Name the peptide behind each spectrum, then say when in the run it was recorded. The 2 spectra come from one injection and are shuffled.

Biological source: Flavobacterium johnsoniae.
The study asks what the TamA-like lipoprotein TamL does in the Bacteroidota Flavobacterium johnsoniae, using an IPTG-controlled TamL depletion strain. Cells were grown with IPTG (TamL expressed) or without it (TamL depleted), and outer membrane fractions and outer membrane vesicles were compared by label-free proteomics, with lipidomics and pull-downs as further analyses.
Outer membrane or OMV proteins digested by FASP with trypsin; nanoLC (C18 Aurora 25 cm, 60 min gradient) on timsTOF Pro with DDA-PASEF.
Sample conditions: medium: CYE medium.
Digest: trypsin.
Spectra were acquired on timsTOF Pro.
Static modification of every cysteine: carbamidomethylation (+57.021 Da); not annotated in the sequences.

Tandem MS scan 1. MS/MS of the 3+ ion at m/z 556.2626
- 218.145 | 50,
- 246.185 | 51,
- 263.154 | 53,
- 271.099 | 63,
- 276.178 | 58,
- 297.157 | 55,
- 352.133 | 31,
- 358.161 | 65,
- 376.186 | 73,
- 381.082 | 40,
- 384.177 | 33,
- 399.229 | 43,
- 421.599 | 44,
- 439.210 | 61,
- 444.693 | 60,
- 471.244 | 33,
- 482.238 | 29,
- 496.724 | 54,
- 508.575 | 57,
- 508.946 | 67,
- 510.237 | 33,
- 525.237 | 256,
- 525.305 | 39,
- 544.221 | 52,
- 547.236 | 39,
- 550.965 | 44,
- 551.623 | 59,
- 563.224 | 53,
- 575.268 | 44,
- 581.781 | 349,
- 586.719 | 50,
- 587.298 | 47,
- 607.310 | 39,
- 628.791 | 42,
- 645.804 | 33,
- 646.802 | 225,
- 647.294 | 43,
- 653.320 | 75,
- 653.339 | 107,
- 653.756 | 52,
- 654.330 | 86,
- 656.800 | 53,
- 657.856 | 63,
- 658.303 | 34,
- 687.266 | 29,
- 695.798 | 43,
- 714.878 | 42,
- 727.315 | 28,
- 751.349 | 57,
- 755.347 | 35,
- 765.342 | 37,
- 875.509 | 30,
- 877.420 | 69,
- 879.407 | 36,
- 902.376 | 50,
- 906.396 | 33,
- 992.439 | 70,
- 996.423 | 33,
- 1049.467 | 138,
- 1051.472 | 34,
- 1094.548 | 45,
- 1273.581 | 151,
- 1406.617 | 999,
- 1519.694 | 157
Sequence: FLDEIGDSHFSSNAK
ID confidence: very strong, 99%
Ions assigned: 358.161 [internal LDE]; 376.186 [b3]; 439.210 [y8²⁺]; 471.244 [internal LDEI]; 496.724 [y9²⁺]; 525.237 [y10²⁺]; 581.781 [y11²⁺]; 653.320 [y6]; 751.349 [y14-H2O²⁺]; 877.420 [y8]; 992.439 [y9]; 996.423 [b9-H2O]; 1049.467 [y10]; 1273.581 [y12-H2O]; 1406.617 [y13]; 1519.694 [y14]
RT (min): 50.2

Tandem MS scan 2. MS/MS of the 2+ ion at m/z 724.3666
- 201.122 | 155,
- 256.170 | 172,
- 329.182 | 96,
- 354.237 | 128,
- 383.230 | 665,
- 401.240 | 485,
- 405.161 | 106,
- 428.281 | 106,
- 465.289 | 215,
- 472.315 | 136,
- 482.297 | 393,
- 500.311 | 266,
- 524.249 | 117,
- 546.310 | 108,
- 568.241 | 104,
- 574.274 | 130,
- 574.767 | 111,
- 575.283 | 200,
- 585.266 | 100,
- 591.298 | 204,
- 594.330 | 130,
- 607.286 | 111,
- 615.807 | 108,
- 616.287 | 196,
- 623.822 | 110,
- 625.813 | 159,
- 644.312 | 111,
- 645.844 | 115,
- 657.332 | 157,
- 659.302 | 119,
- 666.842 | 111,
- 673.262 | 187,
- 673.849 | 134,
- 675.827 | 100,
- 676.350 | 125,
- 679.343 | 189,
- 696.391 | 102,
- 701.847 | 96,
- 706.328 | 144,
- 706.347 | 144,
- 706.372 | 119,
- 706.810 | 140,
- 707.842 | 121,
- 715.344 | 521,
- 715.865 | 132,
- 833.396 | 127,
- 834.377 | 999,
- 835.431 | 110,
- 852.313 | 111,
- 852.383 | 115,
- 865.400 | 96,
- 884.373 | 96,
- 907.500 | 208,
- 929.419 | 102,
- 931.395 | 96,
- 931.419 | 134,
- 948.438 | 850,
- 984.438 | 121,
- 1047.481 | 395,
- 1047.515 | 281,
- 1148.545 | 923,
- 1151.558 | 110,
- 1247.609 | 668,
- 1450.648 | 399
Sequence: TVVTVNQN[+0.9840]DDLTK
ID confidence: strong, 95%
Ions assigned: 201.122 [b2]; 383.230 [b4-H2O]; 401.240 [b4]; 472.315 [a5]; 482.297 [b5-H2O]; 500.311 [b5]; 524.249 [y9²⁺]; 574.274 [y5-NH3]; 574.767 [y10²⁺]; 591.298 [y5]; 615.807 [y11-NH3²⁺]; 673.849 [y12²⁺]; 706.328 [y6]; 715.865 [p-NH3²⁺]; 834.377 [y7]; 931.395 [y8-NH3]; 948.438 [y8]; 1047.481 [y9]; 1148.545 [y10]; 1247.609 [y11]
RT (min): 34.1